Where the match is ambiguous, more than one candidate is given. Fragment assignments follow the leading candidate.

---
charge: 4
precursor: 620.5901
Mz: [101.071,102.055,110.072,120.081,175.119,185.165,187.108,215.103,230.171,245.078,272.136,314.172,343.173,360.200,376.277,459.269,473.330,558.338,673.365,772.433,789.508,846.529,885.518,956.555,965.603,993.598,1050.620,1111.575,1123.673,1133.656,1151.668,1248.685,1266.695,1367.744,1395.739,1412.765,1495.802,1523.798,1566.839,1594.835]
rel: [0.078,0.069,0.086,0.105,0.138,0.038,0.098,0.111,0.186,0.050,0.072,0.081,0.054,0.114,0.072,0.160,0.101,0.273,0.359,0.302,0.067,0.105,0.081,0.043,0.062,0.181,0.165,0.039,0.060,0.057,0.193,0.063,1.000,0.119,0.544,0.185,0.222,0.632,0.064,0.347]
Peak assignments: b8 (1266.695), b10 (1523.798), b9 (1395.739), y6 (673.365), b11 (1594.835), y7 (772.433), y5 (558.338), a10 (1495.802), b7 (1151.668), cleaved tag (230.171), b5 (993.598), b6 (1050.620), y4 (459.269), y1 (175.119), a9 (1367.744), y3 (360.200), int VD (215.103), imm(F) (120.081), b4 (846.529), int VD-CO (187.108), int VDV (314.172), y8 (885.518), imm(Q) (101.071), y2-NH3 (272.136), imm(E) (102.055), b3 (789.508), a11 (1566.839), b8-H2O (1248.685), a5 (965.603), a7 (1123.673), b7-H2O (1133.656), y3-NH3 (343.173), int DE (245.078), y9 (956.555)
ID: (+229.16)-AMK(+229.16)GFGTDEQAIVDVVANR
Confidence in the match: 0.99
PTMs: a TMT 6/10/11-plex tag on the N-terminus and a TMT 6/10/11-plex tag on K3
Cleavages seen: 15 of 18
Source protein: Annexin A7 (ANXA7, P20073)
Protein positions: 197-215
Measured neutral mass: 2478.331 Da

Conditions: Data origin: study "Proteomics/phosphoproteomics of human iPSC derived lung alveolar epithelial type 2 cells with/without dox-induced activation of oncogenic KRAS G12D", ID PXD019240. The sample is from Homo sapiens. Sample conditions: strain: iPSC line with NKX2-1 GFP and SFTPC tdTomato reporters; material: iPSC-derived alveolar epithelial type 2 cells; genotype: doxycycline-inducible KRAS G12D in AAVS1; extract: whole proteome; tmt mix: doxycycline vs vehicle. The peptides result from digestion with trypsin. Instrument for these spectra: Q Exactive HF-X. Fragment m/z values are singly charged equivalents where a charge could be assigned, and as recorded otherwise.